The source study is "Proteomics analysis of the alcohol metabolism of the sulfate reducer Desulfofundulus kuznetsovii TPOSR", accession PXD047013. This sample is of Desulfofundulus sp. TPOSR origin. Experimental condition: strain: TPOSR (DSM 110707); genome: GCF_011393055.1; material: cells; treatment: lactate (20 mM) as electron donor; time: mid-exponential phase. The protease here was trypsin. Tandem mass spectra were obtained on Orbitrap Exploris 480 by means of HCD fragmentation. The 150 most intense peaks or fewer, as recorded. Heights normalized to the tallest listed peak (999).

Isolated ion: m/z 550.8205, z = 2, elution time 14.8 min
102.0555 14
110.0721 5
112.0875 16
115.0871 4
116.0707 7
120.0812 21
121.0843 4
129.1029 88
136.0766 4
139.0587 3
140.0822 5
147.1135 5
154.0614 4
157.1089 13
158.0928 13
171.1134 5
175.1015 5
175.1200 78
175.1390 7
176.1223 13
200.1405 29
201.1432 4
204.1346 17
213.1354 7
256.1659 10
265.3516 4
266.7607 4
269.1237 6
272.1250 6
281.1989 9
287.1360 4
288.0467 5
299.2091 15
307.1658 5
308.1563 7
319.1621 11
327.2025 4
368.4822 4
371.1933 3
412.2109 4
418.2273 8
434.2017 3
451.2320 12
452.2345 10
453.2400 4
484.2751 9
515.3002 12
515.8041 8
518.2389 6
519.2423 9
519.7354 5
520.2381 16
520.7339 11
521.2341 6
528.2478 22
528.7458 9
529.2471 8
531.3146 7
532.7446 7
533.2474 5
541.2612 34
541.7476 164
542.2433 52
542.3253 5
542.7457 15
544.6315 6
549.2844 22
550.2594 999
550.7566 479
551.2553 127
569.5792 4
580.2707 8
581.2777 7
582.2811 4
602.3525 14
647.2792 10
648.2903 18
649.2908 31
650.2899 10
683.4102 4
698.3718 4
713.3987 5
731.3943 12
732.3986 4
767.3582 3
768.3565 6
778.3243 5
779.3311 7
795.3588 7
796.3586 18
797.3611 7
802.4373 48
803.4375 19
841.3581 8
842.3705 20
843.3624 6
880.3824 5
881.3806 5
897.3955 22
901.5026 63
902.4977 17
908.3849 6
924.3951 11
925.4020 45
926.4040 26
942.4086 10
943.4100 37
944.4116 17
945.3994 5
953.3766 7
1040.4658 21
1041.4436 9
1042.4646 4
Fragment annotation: y1-18 = 129.1029 | y9 = 901.5026 | y8 = 802.4373 | b2 = 200.1405 | y8 isotope = 803.4375 | y2 = 204.1346 | b3 = 299.2091 | immonium E = 102.0555 | y6 = 602.3525 | y10^2 = 515.3002 | y7 = 731.3943 | y3 = 319.1621 | b3-18 = 281.1989 | y4 = 418.2273 | y10^2 isotope = 515.8041 | y5 = 531.3146 | internal AEA = 272.1250 | y1 = 147.1135 | y7 isotope = 732.3986 | b2 isotope = 201.1432 | b7 = 683.4102 | internal VAEA = 371.1933
Best match: AKVAEALVN[+0.9840]GK
Confidence in the match: high, 99%
PTMs: deamidation on N9 | Chemical formula: C48H85N13O16 | Calculated monoisotopic mass: 1099.6237 Da | Error: +2.5 ppm | Intensity explained: 13% | Backbone bonds with an ion: 10 of 10 | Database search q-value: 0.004 | Protein: UPF0251 protein SAMN02745219_01049 (SAMN02745219_01049, A0A1M6DY21) | Protein positions: 75-85 | Precursor neutral mass: 1099.626 Da